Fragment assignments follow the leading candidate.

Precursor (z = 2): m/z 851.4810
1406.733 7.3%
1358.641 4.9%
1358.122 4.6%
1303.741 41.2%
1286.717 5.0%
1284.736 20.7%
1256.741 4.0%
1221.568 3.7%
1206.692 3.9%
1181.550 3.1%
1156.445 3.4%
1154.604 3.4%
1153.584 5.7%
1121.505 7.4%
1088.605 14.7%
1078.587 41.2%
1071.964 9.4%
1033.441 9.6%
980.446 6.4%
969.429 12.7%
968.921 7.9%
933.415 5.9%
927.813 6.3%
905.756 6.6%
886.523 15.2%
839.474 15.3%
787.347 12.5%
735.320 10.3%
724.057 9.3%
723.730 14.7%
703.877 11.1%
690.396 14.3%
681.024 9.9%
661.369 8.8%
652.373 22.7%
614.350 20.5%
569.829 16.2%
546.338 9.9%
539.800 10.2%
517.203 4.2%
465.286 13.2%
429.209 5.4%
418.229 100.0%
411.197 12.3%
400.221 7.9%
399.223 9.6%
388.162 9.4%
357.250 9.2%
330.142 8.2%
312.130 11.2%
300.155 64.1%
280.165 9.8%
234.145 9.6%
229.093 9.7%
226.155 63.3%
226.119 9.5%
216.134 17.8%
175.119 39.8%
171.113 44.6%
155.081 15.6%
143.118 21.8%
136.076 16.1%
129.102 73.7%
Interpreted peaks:
ion	m/z
y2 +SK	234.145
y4 +PS	418.229
y6 +PV	614.350
y8 +PQ	839.474
y11 +PAA	1078.587
y11^2	539.800
y12 +K	1206.692
y13 +P	1303.741
y13^2	652.373
b2 +GL	171.113
b3 +E	300.155
b4 +V	399.223
b11	1088.605
b13 +PV	1284.736
y1-H2O	129.102
y2-H2O	216.134
y4-H2O	400.221
y13-NH3	1286.717
a2	143.118
a13	1256.741
int(PQ)	226.119
int(PK)	226.155
int(PKPAA)	465.286
Candidate sequences:
- GLEVPKPAAPQPVPSSK	99%
Chemical formula: C77H128N20O23
Calculated monoisotopic mass: 1700.9461 Da
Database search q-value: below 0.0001
Protein's organism: Mus musculus
Order not shown by the fragments: G1-L2, P7-A9, P10-Q11, P12-V13, P14-S15, S16-K17

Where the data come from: Sample origin: Mus musculus. Recorded for this sample: material: nuclear extract; extract: GFP-trap immunoprecipitate. The enzyme used for digestion was trypsin. Instrument = Q Exactive HF-X; fragmentation = HCD.